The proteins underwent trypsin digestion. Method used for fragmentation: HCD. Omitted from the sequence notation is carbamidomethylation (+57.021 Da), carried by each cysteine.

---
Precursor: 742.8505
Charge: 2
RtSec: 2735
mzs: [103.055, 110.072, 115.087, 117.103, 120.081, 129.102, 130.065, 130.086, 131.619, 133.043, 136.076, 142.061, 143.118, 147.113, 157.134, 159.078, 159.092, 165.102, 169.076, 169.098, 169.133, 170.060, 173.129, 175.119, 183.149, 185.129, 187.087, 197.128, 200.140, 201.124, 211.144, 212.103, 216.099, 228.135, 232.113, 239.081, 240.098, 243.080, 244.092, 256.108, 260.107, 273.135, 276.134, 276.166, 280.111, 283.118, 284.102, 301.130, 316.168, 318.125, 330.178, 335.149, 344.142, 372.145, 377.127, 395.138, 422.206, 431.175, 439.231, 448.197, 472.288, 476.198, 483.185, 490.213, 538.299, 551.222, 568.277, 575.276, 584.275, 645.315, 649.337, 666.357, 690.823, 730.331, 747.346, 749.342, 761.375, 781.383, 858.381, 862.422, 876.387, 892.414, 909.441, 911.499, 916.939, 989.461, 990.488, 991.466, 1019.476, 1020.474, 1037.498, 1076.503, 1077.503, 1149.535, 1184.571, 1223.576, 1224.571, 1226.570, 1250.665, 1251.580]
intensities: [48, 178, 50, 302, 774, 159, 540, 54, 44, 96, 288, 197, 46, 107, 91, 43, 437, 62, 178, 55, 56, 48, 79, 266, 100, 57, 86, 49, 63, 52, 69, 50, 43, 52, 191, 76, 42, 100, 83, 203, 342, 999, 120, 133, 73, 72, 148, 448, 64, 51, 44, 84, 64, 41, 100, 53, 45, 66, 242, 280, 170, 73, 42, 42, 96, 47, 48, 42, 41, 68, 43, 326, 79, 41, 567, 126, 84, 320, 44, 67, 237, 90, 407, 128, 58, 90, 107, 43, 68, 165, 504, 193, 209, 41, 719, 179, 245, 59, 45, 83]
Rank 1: NWFQQDQVYTR (99%)
Mods: none
Monoisotopic mass: 1483.6844 Da
Precursor error: +1.4 ppm
Intensity explained: 48%
Bond coverage: 9 of 10
Annotation:
m/z 175.119: y1
m/z 276.166: y2
m/z 439.231: y3
m/z 538.299: y4
m/z 666.357: y5
m/z 781.383: y6
m/z 909.441: y7
m/z 1037.498: y8
m/z 1184.571: y9
m/z 301.130: b2
m/z 448.197: b3
m/z 422.206: y3-NH3
m/z 649.337: y5-NH3
m/z 892.414: y7-NH3
m/z 1020.474: y8-NH3
m/z 584.275: y9-NH3 2+
m/z 283.118: b2-H2O
m/z 284.102: b2-NH3
m/z 431.175: b3-NH3
m/z 273.135: a2
m/z 200.140: internal QV-CO
m/z 216.099: internal QD-CO
m/z 228.135: internal QV
m/z 244.092: internal QD
m/z 276.134: internal FQ
m/z 120.081: imm(F)
m/z 136.076: imm(Y)
m/z 159.092: imm(W)
Probably mixed in: VCFSIEPVSECR, 2+, precursor 741.84. Ions: b2 260.107, y2 335.149, y4 551.222, y6 747.346, y7 876.387, y9 1076.503, y10 1223.576